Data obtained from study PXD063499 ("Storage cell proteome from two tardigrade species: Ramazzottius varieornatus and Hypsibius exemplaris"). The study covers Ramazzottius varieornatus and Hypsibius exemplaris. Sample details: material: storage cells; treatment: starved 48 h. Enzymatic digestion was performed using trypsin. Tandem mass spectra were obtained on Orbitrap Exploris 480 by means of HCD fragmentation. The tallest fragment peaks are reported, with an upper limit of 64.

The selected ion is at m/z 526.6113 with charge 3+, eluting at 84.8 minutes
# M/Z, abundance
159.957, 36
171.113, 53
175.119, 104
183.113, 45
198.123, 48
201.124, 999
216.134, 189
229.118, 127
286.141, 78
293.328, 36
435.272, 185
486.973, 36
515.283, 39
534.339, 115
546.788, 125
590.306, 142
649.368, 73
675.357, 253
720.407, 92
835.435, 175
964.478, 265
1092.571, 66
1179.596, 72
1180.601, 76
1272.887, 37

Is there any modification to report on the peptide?
No modifications to list.

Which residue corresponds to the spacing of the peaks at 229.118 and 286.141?
The difference is 57.023, which corresponds to glycine (G), residue mass 57.021.

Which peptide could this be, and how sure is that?
DLGLSKEDADVFIR (confidence 0.99)

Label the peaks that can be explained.
175.119 (y(1)), 435.272 (y(3)), 534.339 (y(4)), 649.368 (y(5)), 720.407 (y(6)), 835.435 (y(7)), 964.478 (y(8)), 1092.571 (y(9)), 546.788 (y(9)++), 1179.596 (y(10)), 590.306 (y(10)++), 675.357 (y(12)++), 229.118 (b(2)), 286.141 (b(3)), 201.124 (a(2)), 171.113 (int(LG)), 198.123 (int(SK-H2O)), 216.134 (int(SK)), 1180.601 (y(10) 13C)